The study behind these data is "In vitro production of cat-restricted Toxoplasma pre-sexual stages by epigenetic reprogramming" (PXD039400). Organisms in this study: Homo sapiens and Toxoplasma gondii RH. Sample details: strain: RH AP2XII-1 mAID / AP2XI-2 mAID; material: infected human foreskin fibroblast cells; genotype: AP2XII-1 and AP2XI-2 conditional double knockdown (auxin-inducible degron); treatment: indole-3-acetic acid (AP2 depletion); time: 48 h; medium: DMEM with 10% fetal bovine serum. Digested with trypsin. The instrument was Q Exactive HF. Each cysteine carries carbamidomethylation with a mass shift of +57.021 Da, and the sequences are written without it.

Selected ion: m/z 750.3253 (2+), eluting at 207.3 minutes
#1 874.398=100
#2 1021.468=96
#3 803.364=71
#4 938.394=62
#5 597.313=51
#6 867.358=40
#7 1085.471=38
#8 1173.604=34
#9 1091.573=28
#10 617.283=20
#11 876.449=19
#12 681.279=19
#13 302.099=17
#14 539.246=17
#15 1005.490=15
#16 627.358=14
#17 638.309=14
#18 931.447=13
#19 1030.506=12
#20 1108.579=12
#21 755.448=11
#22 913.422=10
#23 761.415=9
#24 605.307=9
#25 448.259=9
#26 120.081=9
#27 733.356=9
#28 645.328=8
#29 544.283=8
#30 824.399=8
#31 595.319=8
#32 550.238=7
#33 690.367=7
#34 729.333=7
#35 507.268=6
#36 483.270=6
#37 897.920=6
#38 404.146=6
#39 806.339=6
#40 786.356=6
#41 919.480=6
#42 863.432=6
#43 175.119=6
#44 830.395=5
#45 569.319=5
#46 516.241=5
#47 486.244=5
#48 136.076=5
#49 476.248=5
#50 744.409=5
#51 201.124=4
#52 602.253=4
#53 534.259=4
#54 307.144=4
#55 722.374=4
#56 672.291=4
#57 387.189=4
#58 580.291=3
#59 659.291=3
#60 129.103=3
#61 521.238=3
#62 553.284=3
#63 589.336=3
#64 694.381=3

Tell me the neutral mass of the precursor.
The expression (m/z − 1.00728) × 2 evaluates to 1498.636 Da.

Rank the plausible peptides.
1. GEDLFAWMM[Oxidation]NNR (98%)

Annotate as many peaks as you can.
120.081 is immonium F, 175.119 is y1, 302.099 is b3, 486.244 is y4-CH4SO, 550.238 is y4, 617.283 is y5-CH4SO, 681.279 is y5, 803.364 is y6-CH4SO, 867.358 is y6, 874.398 is y7-CH4SO, 938.394 is y7, 1021.468 is y8-CH4SO, 1085.471 is y8